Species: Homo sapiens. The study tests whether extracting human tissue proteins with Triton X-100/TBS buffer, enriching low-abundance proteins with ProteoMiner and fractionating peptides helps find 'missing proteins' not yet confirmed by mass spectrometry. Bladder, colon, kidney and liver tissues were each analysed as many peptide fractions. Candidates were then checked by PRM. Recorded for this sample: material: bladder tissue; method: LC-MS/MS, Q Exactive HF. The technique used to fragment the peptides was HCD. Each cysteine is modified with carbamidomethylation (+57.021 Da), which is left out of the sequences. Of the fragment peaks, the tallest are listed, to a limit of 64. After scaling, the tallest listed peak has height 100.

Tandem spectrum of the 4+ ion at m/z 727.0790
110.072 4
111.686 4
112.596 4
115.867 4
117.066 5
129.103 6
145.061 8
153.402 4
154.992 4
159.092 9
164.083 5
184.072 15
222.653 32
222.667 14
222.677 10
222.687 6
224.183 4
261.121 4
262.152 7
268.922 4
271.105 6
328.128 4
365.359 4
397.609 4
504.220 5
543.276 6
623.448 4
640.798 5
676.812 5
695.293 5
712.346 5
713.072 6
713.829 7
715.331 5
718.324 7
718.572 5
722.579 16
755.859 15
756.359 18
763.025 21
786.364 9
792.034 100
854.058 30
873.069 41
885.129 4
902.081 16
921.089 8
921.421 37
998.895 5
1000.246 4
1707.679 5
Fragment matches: {"110.072": "H immonium", "117.066": "a2", "145.061": "b2", "159.092": "W immonium", "184.072": "b3-H2O", "262.152": "y2", "271.105": "b4-H2O", "328.128": "b5-H2O", "543.276": "y10(2+)", "676.812": "y26(4+)", "712.346": "y14(2+)", "722.579": "parent-H2O(4+)", "755.859": "y15(2+)", "756.359": "y15(2+) M+1", "763.025": "y22(3+)", "792.034": "y23(3+)", "854.058": "y24(3+)", "873.069": "y25(3+)", "902.081": "y26(3+)", "921.089": "y27(3+)"}
Peptide: GSGSGWSSSRGPYESGSGHSSGLGHRESR, 90%
Modifications: none | Elemental formula: C117H177N43O45 | Matched intensity: 60% | Source protein: Hornerin (HRNR, Q86YZ3) | Organism: Homo sapiens | Precursor neutral mass: 2904.287 Da | Residues the ladder does not order: G1-S2, S8-E14, G16-H19, S20-E27, S28-R29